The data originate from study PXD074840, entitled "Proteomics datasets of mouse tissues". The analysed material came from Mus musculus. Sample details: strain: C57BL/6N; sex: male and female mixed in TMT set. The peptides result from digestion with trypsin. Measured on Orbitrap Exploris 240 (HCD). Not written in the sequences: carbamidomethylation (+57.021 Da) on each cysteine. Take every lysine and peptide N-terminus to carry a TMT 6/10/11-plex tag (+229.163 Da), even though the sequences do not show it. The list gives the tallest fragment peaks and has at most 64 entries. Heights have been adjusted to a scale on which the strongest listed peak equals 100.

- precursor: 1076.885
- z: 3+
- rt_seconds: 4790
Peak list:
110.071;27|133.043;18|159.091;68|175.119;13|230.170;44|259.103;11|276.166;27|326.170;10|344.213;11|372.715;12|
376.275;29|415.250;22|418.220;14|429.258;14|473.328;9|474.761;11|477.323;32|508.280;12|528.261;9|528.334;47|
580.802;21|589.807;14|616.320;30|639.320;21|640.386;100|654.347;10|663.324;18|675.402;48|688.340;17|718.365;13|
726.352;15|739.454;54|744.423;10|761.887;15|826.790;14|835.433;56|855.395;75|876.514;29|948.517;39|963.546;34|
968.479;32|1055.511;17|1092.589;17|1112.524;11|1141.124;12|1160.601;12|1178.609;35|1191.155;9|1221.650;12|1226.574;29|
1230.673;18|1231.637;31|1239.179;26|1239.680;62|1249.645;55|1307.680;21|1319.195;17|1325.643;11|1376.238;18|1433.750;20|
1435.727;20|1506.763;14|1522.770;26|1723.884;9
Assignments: immonium H (110.07) | immonium C(cam) (133.04) | immonium W (159.09) | intact tag (230.17) | b1 (344.21) | y1 (376.28) | b2 (415.25) | y2 (477.32) | b3 (528.33) | y3 (640.39) | y9^2 (654.35) | b4 (675.40) | y10^2 (718.37) | y4 (739.45) | y11^2 (761.89) | b5 (835.43) | y5 (876.51) | b6 (948.52) | y6 (963.55) | y7 (1092.59) | b8-H2O (1160.60) | b8 (1178.61) | a9 (1221.65) | b9-H2O (1231.64) | b9 (1249.65) | y9 (1307.68) | b10 (1435.73) | b11 (1506.76) | y11 (1522.77)
Likeliest peptide: NALFCLETAWASISQSQESHVYTK
Confidence in the match: 99%
PTMs: only the fixed ones
Chemical formula: C138[13C]8H224N34[15N]2O44S
Calculated mass: 3227.6327 Da
Intensity explained: 58%
Bonds covered: 20 of 23
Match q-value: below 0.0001
Measured neutral mass: 3227.633 Da
Residues whose order the peaks leave open: E7-T8, S12-I13, S16-Q17